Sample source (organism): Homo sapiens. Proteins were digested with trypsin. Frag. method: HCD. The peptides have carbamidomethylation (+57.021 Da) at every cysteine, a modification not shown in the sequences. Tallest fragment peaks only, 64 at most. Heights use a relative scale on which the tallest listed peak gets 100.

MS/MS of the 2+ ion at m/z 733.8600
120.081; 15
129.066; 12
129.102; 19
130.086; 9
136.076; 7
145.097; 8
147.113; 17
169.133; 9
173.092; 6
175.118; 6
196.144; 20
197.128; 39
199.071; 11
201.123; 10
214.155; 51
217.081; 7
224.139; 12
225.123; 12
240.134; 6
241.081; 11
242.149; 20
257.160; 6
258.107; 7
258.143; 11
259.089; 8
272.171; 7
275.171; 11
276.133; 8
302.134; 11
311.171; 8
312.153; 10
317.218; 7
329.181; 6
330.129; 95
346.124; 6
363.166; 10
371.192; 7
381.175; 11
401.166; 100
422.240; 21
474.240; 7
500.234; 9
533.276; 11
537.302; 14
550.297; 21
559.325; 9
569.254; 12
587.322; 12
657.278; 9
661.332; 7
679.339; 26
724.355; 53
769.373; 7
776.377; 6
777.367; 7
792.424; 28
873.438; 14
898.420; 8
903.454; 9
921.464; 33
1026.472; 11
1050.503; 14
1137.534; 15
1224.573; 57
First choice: QLSSEELEQFQK selected as M+1 - 90%
PTMs: none
Elemental formula: C63H100N16O24
Monoisotopic mass: 1464.7096 Da
Cleavages seen: 10 of 11
Organism: Homo sapiens
Precursor neutral mass: 1465.705 Da (M+1 peak)
Residues whose order the peaks leave open: Q1-L2
Peak labels:
120.081; 15 = immonium F
129.066; 12 = unassigned
129.102; 19 = y1-H2O
130.086; 9 = y1-NH3
136.076; 7 = unassigned
145.097; 8 = unassigned
147.113; 17 = y1
169.133; 9 = unassigned
173.092; 6 = unassigned
175.118; 6 = unassigned
196.144; 20 = unassigned
197.128; 39 = unassigned
199.071; 11 = int(SE-H2O)
201.123; 10 = int(LS)
214.155; 51 = a2
217.081; 7 = int(SE)
224.139; 12 = b2-H2O
225.123; 12 = b2-NH3
240.134; 6 = unassigned
241.081; 11 = unassigned
242.149; 20 = b2
257.160; 6 = y2-H2O
258.107; 7 = int(EQ)
258.143; 11 = y2-NH3
259.089; 8 = unassigned
272.171; 7 = unassigned
275.171; 11 = y2
276.133; 8 = int(QF)
302.134; 11 = unassigned
311.171; 8 = b3-H2O
312.153; 10 = b3-NH3
317.218; 7 = unassigned
329.181; 6 = b3
330.129; 95 = unassigned
346.124; 6 = int(SEE)
363.166; 10 = unassigned
371.192; 7 = int(LEQ)
381.175; 11 = unassigned
401.166; 100 = unassigned
422.240; 21 = y3
474.240; 7 = unassigned
500.234; 9 = int(ELEQ)
533.276; 11 = y4-NH3
537.302; 14 = unassigned
550.297; 21 = y4
559.325; 9 = unassigned
569.254; 12 = unassigned
587.322; 12 = unassigned
657.278; 9 = unassigned
661.332; 7 = y5-H2O
679.339; 26 = y5
724.355; 53 = p-H2O(2+)
769.373; 7 = b7-H2O
776.377; 6 = unassigned
777.367; 7 = unassigned
792.424; 28 = y6
873.438; 14 = unassigned
898.420; 8 = b8-H2O
903.454; 9 = y7-H2O
921.464; 33 = y7
1026.472; 11 = b9-H2O
1050.503; 14 = y8
1137.534; 15 = y9
1224.573; 57 = y10